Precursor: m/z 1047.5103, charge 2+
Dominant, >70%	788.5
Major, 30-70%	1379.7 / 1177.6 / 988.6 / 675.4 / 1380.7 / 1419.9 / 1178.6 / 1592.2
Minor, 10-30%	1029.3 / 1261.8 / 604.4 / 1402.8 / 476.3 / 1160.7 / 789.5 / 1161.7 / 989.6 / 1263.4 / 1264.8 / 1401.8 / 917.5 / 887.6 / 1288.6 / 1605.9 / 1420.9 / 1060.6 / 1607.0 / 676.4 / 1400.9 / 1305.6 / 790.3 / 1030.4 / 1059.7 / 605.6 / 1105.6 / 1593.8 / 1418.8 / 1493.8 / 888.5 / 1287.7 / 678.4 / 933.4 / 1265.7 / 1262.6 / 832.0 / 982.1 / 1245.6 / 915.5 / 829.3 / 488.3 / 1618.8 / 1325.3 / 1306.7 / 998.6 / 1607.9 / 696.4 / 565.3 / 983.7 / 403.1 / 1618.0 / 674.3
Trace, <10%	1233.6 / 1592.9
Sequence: TDDVAGDGTTTATVLAQAMVR at M+1
Est. probability: 80%
Also possible: TDDVAGDGTTTATVLAQ[Deamidated]AMVR (prob. 10%)
Protein match: Chaperonin GroEL (groEL, U1F8I4) | Location: 80-100 | Protein's organism: Cutibacterium granulosum | Neutral mass: 2093.006 Da (M+1 peak)
Annotated peaks (best match): 476.3 -> y4+ | 604.4 -> y5+ | 674.3 -> b7+ | 675.4 -> y6+ | 676.4 -> y6+ iso1 | 788.5 -> y7+ | 789.5 -> y7+ iso1 | 832.0 -> y17++ | 887.6 -> y8+ | 888.5 -> y8+ iso1 | 915.5 -> b10-H2O+ | 933.4 -> b10+ | 988.6 -> y9+ | 989.6 -> y9+ iso1 | 1059.7 -> y10+ | 1105.6 -> b12+ | 1160.7 -> y11+ | 1261.8 -> y12+ | 1262.6 -> y12+ iso1 | 1287.7 -> b14-H2O+ | 1305.6 -> b14+ | 1306.7 -> b14+ iso1 | 1401.8 -> y14-H2O+ | 1402.8 -> y14-NH3+ | 1418.8 -> b15+ | 1419.9 -> y14+ | 1420.9 -> y14+ iso1

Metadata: organism=Cutibacterium granulosum DSM 20700. Digestion protease: trypsin. Instrument used: Orbitrap Fusion Lumos. Fragmentation used: CID. Expect fragment mass errors of up to 0.5 m/z.